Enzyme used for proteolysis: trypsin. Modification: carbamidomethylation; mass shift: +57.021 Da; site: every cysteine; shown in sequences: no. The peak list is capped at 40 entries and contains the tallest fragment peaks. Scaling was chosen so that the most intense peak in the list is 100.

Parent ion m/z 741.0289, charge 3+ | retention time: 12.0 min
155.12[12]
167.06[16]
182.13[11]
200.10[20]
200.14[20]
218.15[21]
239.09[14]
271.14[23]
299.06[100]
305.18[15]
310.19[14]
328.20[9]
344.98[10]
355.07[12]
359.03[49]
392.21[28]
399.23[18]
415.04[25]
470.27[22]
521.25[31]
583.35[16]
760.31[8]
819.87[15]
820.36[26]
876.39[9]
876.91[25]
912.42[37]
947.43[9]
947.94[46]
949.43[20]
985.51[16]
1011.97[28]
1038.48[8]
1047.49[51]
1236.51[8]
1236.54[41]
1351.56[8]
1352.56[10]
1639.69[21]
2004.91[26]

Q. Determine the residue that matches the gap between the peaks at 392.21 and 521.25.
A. With a residue mass of 129.04, glutamate (E) matches the gap of 129.04.

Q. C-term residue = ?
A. Lysine (K).

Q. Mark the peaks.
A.
218.15,y2 +AK
305.18,y3 +S
392.21,y4 +S
521.25,y5 +E
1236.54,y11
1351.56,y12 +D
819.87,y15 2+ +SSL
876.39,y16 2+ +L
947.43,y18 2+ +AA
200.14,b2 +KA
328.20,b3 +Q
399.23,b4 +A
470.27,b5 +A
583.35,b6 +L
985.51,b10
2004.91,y19-NH3
1038.48,y20-NH3 2+
182.13,b2-H2O
310.19,b3-H2O
271.14,internal AQA
1352.56,y12 iso1

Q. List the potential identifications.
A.
- KAQAALSSLDSNNREDESSAK	99%

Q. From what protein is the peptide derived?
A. Nascent polypeptide-associated complex subunit alpha-like UBA domain-containing protein (SMACR_04835, A0A8S8ZVA1), residues 34 to 54.